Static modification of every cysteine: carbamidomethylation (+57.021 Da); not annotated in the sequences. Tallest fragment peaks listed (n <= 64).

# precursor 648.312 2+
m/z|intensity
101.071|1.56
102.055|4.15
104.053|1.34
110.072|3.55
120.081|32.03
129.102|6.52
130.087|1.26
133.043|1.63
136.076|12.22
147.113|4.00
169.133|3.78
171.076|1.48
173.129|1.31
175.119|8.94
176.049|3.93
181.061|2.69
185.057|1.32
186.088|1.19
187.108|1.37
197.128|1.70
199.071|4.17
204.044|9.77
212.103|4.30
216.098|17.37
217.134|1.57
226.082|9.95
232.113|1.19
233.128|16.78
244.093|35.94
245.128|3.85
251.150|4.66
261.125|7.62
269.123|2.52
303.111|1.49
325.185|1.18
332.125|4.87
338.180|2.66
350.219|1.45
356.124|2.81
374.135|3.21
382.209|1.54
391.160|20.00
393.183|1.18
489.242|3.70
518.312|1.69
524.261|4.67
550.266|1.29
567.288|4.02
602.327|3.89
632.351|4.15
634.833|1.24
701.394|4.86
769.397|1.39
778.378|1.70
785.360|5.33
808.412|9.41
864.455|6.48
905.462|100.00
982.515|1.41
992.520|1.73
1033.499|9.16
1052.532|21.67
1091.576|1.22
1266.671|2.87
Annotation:
| m/z | ion |
|---|---|
| 175.119 | y1 +R |
| 338.180 | y2 +Y |
| 524.261 | y3 +W |
| 808.412 | y6 +GNL |
| 905.462 | y7 +P |
| 1052.532 | y8 +F |
| 244.093 | b2 +NE |
| 391.160 | b3 +F |
| 226.082 | b2-H2O |
| 374.135 | b3-NH3 |
| 216.098 | a2 |
| 217.134 | int. FP-CO |
| 245.128 | int. FP |
| 269.123 | int. PGN |
| 382.209 | int. PGNL |
| 102.055 | Imm-E |
| 120.081 | Imm-F |
| 136.076 | Imm-Y |
Interpretation: NEFPGNLWYR (prob. 0.99)
Modified residues: none
Elemental formula: C61H82N16O16
Theoretical neutral mass: 1294.6095 Da
Share of listed intensity explained: 65%
Backbone bonds with an ion: 6 of 9
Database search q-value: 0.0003
Measured neutral mass: 1294.609 Da
Order taken from the database: N1-E2, G5-L7

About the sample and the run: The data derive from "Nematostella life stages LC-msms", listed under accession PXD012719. Biological source: Nematostella vectensis. Digestion enzyme: trypsin. Instrument of acquisition: Q Exactive. The software merged each recognised isotope cluster into one peak at charge 1.